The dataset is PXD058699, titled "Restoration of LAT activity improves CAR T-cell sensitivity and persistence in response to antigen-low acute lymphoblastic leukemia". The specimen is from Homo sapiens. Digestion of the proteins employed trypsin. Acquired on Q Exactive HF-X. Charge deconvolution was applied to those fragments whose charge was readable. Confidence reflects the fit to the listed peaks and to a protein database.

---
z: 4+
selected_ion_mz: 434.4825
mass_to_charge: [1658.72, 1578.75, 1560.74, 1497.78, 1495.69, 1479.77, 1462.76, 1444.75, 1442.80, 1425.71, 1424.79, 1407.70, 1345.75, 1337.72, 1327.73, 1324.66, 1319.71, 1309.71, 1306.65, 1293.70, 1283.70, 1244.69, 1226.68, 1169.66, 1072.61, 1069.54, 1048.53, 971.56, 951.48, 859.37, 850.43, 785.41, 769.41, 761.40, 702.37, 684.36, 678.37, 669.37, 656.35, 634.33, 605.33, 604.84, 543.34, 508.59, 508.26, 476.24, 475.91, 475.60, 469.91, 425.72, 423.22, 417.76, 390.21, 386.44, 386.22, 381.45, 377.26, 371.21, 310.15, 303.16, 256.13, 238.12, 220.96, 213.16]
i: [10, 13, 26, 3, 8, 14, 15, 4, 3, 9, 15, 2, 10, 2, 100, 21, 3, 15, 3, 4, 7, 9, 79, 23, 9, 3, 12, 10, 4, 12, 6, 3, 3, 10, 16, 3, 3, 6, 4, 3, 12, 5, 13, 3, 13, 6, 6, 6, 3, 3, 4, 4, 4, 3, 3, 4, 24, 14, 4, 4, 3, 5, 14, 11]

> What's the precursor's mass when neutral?
Multiplying (m/z − 1.00728) by 4 gives a neutral mass of 1733.901 Da.

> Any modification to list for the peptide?
Yes; a heavy SILAC label on R9, phosphorylation on S12 and a heavy SILAC label on R15.

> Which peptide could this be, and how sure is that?
LVPTGPTHR(+6.02)EPS(+79.97)PVR(+6.02)
ID confidence: firm

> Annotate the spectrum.
b2	213.16
PTG-H2O internal	238.12
PTG internal	256.13
y3	377.26
y13++++	381.45
y7-H3PO4++	417.76
y10+++	423.22
y12+++	475.91
y12+++ M+1	476.24
y13+++	508.26
y5-H3PO4	543.34
y10++	634.33
y8-H3PO4	971.56
y8	1069.54
y9-H3PO4	1072.61
y10-H3PO4	1169.66
y11-H3PO4	1226.68
y11-H2O	1306.65
y11	1324.66
y12-H3PO4	1327.73
y12-H2O	1407.70
y13-H3PO4	1424.79
y12	1425.71